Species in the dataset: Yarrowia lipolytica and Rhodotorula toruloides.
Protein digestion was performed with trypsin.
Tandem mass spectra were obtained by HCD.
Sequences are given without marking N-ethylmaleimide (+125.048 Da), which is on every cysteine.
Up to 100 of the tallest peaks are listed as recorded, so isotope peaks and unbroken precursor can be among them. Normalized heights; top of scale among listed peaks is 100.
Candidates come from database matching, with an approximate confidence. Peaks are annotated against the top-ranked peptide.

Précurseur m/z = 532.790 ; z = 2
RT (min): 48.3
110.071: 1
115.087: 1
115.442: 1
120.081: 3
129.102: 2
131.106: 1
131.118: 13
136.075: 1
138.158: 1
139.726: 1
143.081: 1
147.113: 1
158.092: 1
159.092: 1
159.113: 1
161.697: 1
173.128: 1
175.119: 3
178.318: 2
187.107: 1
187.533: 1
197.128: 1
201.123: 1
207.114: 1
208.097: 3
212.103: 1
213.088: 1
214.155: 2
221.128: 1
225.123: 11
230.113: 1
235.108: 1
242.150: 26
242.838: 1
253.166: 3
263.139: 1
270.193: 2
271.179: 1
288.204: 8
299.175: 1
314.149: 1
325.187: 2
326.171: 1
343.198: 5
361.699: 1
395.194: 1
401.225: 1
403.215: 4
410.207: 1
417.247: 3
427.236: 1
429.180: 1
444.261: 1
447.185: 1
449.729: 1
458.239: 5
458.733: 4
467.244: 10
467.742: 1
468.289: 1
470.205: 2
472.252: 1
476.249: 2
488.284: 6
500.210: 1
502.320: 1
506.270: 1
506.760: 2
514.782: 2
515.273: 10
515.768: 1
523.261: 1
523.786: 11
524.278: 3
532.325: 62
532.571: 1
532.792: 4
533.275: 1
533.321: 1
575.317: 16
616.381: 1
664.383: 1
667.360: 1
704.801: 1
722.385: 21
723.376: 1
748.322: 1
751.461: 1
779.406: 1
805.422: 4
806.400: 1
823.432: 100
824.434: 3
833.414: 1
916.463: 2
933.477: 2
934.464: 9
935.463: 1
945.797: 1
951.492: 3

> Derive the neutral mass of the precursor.
With 1.00728 as the proton mass, (m/z − 1.00728) × 2 = 1063.565 Da.

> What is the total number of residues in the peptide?
9 residues.

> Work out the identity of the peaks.
175.119 = y1 | 288.204 = y2 | 417.247 = y3 | 488.284 = y4 | 575.317 = y5 | 722.385 = y6 | 361.699 = y6^2 | 823.432 = y7 | 951.492 = y8 | 476.249 = y8^2 | 242.150 = b2 | 343.198 = b3 | 158.092 = y1-NH3 | 270.193 = y2-H2O | 271.179 = y2-NH3 | 805.422 = y7-H2O | 806.400 = y7-NH3 | 403.215 = y7-H2O^2 | 933.477 = y8-H2O | 934.464 = y8-NH3 | 467.244 = y8-H2O^2 | 225.123 = b2-NH3 | 325.187 = b3-H2O | 326.171 = b3-NH3 | 472.252 = b4-H2O | 214.155 = a2 | 523.786 = precursor-H2O^2 | 524.278 = precursor-NH3^2 | 532.792 = precursor^2 | 207.114 = int(FS-CO) | 212.103 = int(QT-H2O) | 230.113 = int(QT) | 235.108 = int(FS) | 120.081 = immonium F | 467.742 = y8-H2O^2 iso1 | 824.434 = y7 iso1 | 935.463 = y8-NH3 iso1

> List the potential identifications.
- LQTFSAELR: 99%

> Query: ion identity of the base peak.
The ion observed at m/z 823.432 is y7. It represents the last 7 residues (TFSAELR), charge 1+.